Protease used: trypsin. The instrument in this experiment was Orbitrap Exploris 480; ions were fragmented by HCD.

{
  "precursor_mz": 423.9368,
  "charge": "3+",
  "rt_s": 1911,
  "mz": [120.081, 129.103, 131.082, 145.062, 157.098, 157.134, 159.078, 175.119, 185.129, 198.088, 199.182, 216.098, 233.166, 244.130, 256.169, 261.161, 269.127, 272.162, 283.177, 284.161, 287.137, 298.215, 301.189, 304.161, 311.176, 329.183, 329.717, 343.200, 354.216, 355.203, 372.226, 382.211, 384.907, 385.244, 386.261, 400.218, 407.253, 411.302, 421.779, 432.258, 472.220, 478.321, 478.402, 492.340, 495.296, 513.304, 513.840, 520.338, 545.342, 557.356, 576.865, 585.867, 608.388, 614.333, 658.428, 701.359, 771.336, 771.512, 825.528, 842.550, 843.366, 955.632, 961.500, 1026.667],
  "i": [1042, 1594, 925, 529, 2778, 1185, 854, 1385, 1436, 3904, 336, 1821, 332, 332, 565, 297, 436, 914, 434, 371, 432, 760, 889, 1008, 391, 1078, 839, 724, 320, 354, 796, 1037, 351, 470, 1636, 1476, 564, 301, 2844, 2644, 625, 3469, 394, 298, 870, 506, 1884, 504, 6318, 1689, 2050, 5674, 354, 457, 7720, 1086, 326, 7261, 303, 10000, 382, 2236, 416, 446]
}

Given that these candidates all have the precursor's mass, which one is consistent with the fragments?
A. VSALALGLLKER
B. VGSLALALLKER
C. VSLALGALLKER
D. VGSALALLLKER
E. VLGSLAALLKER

VGSALALLLKER, labeled D.

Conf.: firm
Peak identities: {"842.550": "y7", "658.428": "y5", "771.512": "y6", "545.342": "y4", "585.867": "y11^2", "198.088": "internal-GSA-H2O", "478.321": "y8^2", "421.779": "y7^2", "157.098": "b2", "432.258": "y3", "955.632": "y8", "576.865": "y11-H2O^2", "513.840": "y9^2", "216.098": "internal-GSA", "557.356": "y10^2", "386.261": "y6^2", "129.103": "a2", "185.129": "internal-AL", "175.119": "y1", "157.134": "internal-AL-CO", "329.183": "internal-GSAL", "304.161": "y2", "131.082": "internal-SA-CO", "272.162": "internal-SAL", "159.078": "internal-SA", "329.717": "y5^2", "298.215": "internal-LAL", "343.200": "internal-SALA", "256.169": "internal-ALA", "145.062": "internal-GS", "1026.667": "y9", "287.137": "y2-NH3", "244.130": "b3", "825.528": "y7-NH3"}